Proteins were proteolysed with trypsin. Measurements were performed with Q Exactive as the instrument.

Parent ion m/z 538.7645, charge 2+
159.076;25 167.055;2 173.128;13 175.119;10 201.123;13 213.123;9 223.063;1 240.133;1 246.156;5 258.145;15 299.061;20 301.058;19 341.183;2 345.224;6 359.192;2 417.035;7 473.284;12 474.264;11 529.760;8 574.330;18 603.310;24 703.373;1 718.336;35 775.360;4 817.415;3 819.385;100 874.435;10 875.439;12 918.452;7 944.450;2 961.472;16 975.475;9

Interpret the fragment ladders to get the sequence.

The precursor at m/z 538.7645 with charge 2+ has a neutral mass of 1075.514 Da.

From the C-terminus, the y series, with water plus one proton (19.018) as its origin:
y1 175.119: +156.101 = R
y2 246.156: +71.037 = A
y3 345.224: +99.068 = V
y4 474.264: +129.040 = E
y5 603.310: +129.046 = E
y6 718.336: +115.026 = D
y7 819.385: +101.049 = T
y8 918.452: +99.067 = V
y9 975.475: +57.023 = G
Between the last y ion and the whole peptide (MH+): 101.05 = T

b ions, from the N-terminus, starting at a proton (1.007):
b2 159.076: +158.069 = a gap, perhaps A + S, or G + T
b3 258.145: +99.069 = V
b4 359.192: +101.047 = T

matched_peptide = TGVTDEEVAR; calculated_mass = 1075.515 Da.

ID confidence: 0.99
Interpreted peaks:
175.12 y1
246.16 y2
345.22 y3
474.26 y4
603.31 y5
718.34 y6
819.39 y7
918.45 y8
975.48 y9
159.08 b2
258.15 b3
359.19 b4
240.13 b3-H2O
341.18 b4-H2O
529.76 precursor-H2O²⁺
173.13 internal VT-CO
201.12 internal VT